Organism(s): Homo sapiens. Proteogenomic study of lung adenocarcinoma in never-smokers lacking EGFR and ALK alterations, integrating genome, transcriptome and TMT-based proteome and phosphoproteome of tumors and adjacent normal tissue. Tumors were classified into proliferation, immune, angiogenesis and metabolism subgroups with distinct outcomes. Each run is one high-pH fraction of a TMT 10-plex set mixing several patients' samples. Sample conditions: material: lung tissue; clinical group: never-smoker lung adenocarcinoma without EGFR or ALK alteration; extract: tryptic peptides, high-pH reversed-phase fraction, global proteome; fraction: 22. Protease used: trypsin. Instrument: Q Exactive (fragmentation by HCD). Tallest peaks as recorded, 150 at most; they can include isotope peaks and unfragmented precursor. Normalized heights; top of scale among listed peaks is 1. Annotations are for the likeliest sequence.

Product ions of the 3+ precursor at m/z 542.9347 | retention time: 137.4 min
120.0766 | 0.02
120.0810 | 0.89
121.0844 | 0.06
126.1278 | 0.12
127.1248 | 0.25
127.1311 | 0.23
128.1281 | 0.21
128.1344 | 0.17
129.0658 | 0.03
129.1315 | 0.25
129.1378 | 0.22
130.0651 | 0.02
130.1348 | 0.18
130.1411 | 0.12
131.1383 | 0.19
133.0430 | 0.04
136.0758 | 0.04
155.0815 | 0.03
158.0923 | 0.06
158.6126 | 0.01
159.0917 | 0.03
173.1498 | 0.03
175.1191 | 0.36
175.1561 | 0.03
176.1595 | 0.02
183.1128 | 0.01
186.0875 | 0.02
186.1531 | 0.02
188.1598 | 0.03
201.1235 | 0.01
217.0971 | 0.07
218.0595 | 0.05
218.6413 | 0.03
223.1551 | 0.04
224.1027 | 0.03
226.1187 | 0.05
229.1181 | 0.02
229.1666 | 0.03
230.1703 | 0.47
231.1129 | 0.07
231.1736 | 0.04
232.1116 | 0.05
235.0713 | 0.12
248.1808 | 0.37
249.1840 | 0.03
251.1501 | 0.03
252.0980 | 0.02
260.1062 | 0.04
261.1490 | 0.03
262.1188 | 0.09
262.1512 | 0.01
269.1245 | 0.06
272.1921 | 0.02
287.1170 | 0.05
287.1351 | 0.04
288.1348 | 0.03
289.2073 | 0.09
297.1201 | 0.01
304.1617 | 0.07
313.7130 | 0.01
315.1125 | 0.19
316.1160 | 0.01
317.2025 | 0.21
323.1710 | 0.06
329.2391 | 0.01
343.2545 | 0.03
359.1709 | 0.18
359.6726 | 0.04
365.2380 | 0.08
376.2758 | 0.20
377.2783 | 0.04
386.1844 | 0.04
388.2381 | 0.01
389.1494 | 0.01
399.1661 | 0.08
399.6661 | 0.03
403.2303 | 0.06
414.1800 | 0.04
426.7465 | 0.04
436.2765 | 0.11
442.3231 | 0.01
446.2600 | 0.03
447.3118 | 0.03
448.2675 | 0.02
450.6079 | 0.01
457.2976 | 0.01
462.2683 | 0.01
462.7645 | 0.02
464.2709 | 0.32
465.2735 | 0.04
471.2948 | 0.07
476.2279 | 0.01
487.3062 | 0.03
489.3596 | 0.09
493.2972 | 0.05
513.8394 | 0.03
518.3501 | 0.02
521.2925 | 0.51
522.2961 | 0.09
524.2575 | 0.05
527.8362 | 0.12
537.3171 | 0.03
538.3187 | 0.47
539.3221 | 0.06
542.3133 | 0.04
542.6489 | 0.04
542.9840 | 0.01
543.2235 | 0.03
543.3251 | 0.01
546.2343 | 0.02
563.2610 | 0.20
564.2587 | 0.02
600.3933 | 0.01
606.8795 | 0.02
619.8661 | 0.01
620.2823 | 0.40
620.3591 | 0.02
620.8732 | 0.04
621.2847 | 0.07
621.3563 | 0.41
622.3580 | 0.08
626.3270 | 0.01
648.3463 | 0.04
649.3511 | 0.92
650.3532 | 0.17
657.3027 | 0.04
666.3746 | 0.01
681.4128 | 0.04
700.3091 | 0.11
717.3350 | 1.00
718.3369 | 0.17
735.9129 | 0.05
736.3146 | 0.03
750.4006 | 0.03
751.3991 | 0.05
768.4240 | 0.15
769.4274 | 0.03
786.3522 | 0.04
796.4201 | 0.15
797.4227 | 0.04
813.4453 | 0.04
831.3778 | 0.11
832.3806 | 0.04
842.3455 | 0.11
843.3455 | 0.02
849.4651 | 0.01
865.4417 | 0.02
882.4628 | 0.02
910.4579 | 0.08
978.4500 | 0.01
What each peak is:
175.1191  y1 +R
304.1617  y2 +E
403.2303  y3 +V
563.2610  y4 +C(+57.02)
620.2823  y5 +G
717.3350  y6 +P
359.1709  y6^2
831.3778  y7 +N
978.4500  y8 +F
317.2025  b1 +(+229.16)-S
464.2709  b2 +F
521.2925  b3 +G
649.3511  b4 +Q
796.4201  b5 +F
910.4579  b6 +N
158.0923  y1-17
287.1351  y2-17
546.2343  y4-17
700.3091  y6-17
446.2600  b2-18
289.2073  a1
436.2765  a2
493.2972  a3
621.3563  a4
768.4240  a5
882.4628  a6
155.0815  int PG
186.0875  int GQ
201.1235  int VE-28
218.0595  int GC(+57.02)
229.1181  int VE
232.1116  int C(+57.02)V-28
260.1062  int C(+57.02)V
262.1188  int FN
269.1245  int NPG
315.1125  int PGC(+57.02)
389.1494  int C(+57.02)VE
414.1800  int PGC(+57.02)V
543.2235  int PGC(+57.02)VE
120.0810  immonium F
133.0430  immonium C(cam)
230.1703  intact tag
126.1278  reporter ion
127.1248  reporter ion
127.1311  reporter ion
128.1281  reporter ion
128.1344  reporter ion
129.1315  reporter ion
129.1378  reporter ion
130.1348  reporter ion
130.1411  reporter ion
131.1383  reporter ion
121.0844  immonium F+i
231.1736  intact tag+i
316.1160  int PGC(+57.02)+i
359.6726  y6^2+i
465.2735  b2+i
522.2961  b3+i
621.2847  y5+i
622.3580  a4+i
650.3532  b4+i
718.3369  y6+i
769.4274  a5+i
797.4227  b5+i
832.3806  y7+i
Peptide matches:
1) (+229.16)-SFGQFNPGC(+57.02)VER (secure)
Calculated mass: 1625.7823 Da
Bond coverage: 11 of 11
From protein: RNA-binding protein 47 (RBM47, A0AV96)
Neutral mass: 1625.782 Da